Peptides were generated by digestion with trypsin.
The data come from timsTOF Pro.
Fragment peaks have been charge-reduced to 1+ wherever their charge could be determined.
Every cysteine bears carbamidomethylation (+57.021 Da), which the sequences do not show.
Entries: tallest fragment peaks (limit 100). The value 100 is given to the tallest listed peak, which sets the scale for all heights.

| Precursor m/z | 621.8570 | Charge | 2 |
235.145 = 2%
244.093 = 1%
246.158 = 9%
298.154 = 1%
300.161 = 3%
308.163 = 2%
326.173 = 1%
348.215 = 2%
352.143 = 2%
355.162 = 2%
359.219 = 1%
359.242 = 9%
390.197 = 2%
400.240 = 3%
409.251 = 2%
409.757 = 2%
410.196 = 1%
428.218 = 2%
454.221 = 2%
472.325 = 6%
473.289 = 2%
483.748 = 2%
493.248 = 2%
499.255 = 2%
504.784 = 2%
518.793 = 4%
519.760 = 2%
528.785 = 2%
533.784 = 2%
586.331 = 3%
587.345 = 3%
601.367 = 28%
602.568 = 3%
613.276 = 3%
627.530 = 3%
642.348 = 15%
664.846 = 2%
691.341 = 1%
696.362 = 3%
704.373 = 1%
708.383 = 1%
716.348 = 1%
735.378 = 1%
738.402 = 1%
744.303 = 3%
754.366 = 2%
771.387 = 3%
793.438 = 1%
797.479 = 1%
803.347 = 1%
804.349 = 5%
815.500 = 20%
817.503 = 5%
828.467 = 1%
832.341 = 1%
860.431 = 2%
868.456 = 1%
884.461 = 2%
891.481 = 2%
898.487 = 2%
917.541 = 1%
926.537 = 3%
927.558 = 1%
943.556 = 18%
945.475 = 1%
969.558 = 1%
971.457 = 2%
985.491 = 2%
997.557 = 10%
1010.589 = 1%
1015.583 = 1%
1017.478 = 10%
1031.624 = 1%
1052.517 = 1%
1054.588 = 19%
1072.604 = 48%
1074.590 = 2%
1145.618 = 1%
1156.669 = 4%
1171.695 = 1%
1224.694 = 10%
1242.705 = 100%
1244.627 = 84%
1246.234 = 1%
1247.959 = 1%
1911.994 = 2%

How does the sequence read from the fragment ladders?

The precursor is at m/z 621.8570, its charge is 2+, and its neutral mass is 1241.699 Da.

y fragments, read from the C-terminus, starting with one water and one proton (19.018):
y2 246.158: +227.140 = a mass that would fit A + R, or L/I + N, or Q + V
y3 359.242: +113.084 = L/I
y4 472.325: +113.083 = L/I
y5 601.367: +129.042 = E
y(n) 815.500: +214.133 = a mass that would fit L/I + T
y(n) 943.556: +128.056 = Q
y(n) 1072.604: +129.048 = E
End of the y ladder to MH+: 170.10 = a mass that would fit A + V, or G + L/I

From a start of one proton (1.007), the b ions read from the N-terminal end:
b(n) 300.161: +299.154 = a mass that would fit L/I + W
b(n) 428.218: +128.057 = Q
b(n) 642.348: +214.130 = a mass that would fit L/I + T
b(n) 771.387: +129.039 = E
b(n) 884.461: +113.074 = L/I
b(n) 997.557: +113.096 = L/I
Last b -> MH+ - H2O (whole peptide): 227.14 = a mass that would fit A + R, or L/I + N, or Q + V

Combined: [gap 170.10]EQ[gap 214.130]ELL[gap 227.140]. These steps give only the mass of each gap. L is written for L/I.

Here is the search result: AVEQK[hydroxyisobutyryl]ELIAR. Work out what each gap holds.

170.10 Da is AV, whose residues add up to 170.106.
214.130 Da is K[hydroxyisobutyryl], whose residues add up to 214.132.
227.140 Da is AR, whose residues add up to 227.138.
Calculated mass 1241.698 Da; observed 1241.699 Da.

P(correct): 90%
Peak annotations: 246.158 y2; 300.161 b3; 359.242 y3; 410.196 b4-18; 428.218 b4; 472.325 y4; 586.331 y9(2+); 601.367 y5; 642.348 b5; 754.366 b6-17; 771.387 b6; 797.479 y6-18; 815.500 y6; 884.461 b7; 926.537 y7-17; 943.556 y7; 969.558 a8; 997.557 b8; 1054.588 y8-18; 1072.604 y8; 1242.705 parent